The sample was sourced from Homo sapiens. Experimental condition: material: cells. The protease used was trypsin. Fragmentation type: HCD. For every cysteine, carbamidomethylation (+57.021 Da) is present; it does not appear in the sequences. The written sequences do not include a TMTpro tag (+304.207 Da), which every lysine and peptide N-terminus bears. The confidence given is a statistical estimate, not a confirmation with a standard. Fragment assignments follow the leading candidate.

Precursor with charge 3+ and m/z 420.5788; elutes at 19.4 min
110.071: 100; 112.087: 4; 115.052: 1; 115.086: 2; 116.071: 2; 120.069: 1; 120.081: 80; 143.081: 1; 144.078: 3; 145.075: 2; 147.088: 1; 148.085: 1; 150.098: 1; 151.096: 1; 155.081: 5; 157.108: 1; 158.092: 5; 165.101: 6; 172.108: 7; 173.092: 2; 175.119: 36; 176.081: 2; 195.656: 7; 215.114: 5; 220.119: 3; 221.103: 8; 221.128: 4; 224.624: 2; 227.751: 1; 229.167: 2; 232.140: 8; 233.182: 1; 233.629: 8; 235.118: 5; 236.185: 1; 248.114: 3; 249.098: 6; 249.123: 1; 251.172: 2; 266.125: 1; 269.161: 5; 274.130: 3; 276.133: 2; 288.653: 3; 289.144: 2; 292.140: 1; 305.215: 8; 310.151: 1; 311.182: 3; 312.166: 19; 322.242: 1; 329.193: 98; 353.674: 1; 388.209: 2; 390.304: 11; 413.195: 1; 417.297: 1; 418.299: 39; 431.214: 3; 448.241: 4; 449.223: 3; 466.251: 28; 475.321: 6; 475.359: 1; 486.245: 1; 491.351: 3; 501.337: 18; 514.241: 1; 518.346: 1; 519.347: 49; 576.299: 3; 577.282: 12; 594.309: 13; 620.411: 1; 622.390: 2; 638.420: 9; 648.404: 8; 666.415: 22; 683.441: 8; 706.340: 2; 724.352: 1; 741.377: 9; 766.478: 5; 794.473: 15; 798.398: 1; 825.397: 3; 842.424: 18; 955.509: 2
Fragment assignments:
m/z 175.12: y1
m/z 232.14: y2
m/z 329.19: y3
m/z 165.10: y3^2
m/z 466.25: y4
m/z 233.63: y4^2
m/z 594.31: y5
m/z 741.38: y6
m/z 842.42: y7
m/z 418.30: b1
m/z 519.35: b2
m/z 666.42: b3
m/z 794.47: b4
m/z 157.11: y1-H2O
m/z 158.09: y1-NH3
m/z 215.11: y2-NH3
m/z 311.18: y3-H2O
m/z 312.17: y3-NH3
m/z 448.24: y4-H2O
m/z 449.22: y4-NH3
m/z 577.28: y5-NH3
m/z 289.14: y5-NH3^2
m/z 724.35: y6-NH3
m/z 825.40: y7-NH3
m/z 501.34: b2-H2O
m/z 648.40: b3-H2O
m/z 390.30: a1
m/z 491.35: a2
m/z 638.42: a3
m/z 766.48: a4
m/z 155.08: int PG
m/z 221.13: int TF-CO
m/z 235.12: int HP
m/z 249.12: int TF
m/z 266.13: int QH
m/z 276.13: int FQ
m/z 292.14: int HPG
m/z 413.20: int FQH
m/z 514.24: int TFQH
m/z 110.07: imm(H)
m/z 112.09: imm(R-NH3)
m/z 120.08: imm(F)
m/z 305.22: tag ion
Match: ITFQHPGR
Confidence in the match: 0.99
Monoisotopic mass: 1258.7107 Da; Intensity explained: 86%; Source protein: Mediator of RNA polymerase II transcription subunit 1 (MED1, Q15648); Residues: 396-403; Protein's organism: Homo sapiens; Precursor neutral mass: 1258.715 Da